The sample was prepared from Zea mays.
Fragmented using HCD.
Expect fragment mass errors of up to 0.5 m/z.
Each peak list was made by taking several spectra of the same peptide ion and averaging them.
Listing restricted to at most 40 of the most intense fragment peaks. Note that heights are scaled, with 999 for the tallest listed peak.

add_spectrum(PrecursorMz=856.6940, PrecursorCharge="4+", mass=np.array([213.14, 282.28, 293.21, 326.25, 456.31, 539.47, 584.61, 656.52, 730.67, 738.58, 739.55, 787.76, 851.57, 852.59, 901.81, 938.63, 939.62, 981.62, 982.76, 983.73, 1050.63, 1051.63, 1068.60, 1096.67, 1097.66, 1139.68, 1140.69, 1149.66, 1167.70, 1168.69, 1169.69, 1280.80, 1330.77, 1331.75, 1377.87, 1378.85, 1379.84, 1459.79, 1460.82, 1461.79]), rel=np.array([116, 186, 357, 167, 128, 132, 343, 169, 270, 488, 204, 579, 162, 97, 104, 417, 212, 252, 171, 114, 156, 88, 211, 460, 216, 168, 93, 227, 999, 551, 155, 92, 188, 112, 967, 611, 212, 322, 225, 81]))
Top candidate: EELQRPLDSVYEYIDPVPIASASIAQVHGAR
Estimated probability: 0.99
Formula: C152H239N41O49
Backbone bonds with an ion: 14 of 30
Residues whose order the peaks leave open: E1-R5, P6-D8, V10-Y11, I14-D15, P16-V17, I19-A20, S21-A22, A25-Q26, V27-R31
Fragment assignments:
- 1167.70: y12 or b10
- 1377.87: y14
- 1378.85: y14 iso1
- 787.76: y16 2+
- 738.58: y7
- 1096.67: y11
- 938.63: y9
- 584.61: b10 2+ or y12 2+
- 1459.79: b12
- 730.67: b12 2+ or y15-NH3 2+
- 981.62: b8
- 1149.66: b10-H2O or y12-H2O
- 1460.82: b12 iso1
- 1097.66: y11 iso1
- 939.62: y9 iso1
- 1068.60: b9
- 739.55: y7 iso1
- 1330.77: b11
- 982.76: b8 iso1
- 656.52: b5
- 1139.68: a10
- 851.57: y8
- 1050.63: b9-H2O
- 539.47: y5
- 1331.75: b11 iso1
- 901.81: y18 2+
- 1280.80: y13